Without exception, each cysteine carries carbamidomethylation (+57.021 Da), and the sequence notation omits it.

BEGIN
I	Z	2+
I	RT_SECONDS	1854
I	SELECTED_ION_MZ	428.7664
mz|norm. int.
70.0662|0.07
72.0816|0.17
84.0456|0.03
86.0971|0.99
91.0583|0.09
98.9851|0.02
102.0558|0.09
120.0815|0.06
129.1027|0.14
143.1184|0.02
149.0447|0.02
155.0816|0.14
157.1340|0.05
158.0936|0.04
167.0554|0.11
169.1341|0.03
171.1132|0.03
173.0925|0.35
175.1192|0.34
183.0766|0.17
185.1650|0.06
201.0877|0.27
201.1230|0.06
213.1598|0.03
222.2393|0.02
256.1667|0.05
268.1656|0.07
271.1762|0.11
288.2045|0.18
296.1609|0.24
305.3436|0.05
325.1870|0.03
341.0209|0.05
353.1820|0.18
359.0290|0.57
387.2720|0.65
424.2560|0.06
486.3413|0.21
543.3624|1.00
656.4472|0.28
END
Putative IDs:
- EALGVVLR [0.99]
Modifications: none | Chemical formula: C38H69N11O11 | Monoisotopic mass: 855.5178 Da | Mass error: +0.5 ppm | Explained intensity: 77% | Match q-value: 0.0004
Fragment matches: 543.3624 [y5], 86.0971 [immonium L/I], 387.2720 [y3], 173.0925 [a2], 175.1192 [y1], 656.4472 [y6], 201.0877 [b2], 296.1609 [b3-H2O], 486.3413 [y4], 288.2045 [y2], 353.1820 [b4-H2O], 183.0766 [b2-H2O], 72.0816 [immonium V], 271.1762 [y2-NH3], 102.0558 [a1], 185.1650 [internal VL-CO], 256.1667 [internal GVV], 158.0936 [y1-NH3], 171.1132 [internal LG], 84.0456 [immonium E-H2O], 213.1598 [internal VL], 143.1184 [internal LG-CO]

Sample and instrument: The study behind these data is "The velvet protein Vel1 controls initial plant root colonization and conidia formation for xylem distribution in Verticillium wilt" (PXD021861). Taxon: Verticillium dahliae JR2. The sample: strain: JR2; material: vegetative mycelium; medium: potato dextrose medium; time: 72 h growth; extract: GFP-Trap affinity pull-down eluate. Digestion of the proteins employed trypsin. Instrument = Q Exactive HF; fragmentation = HCD.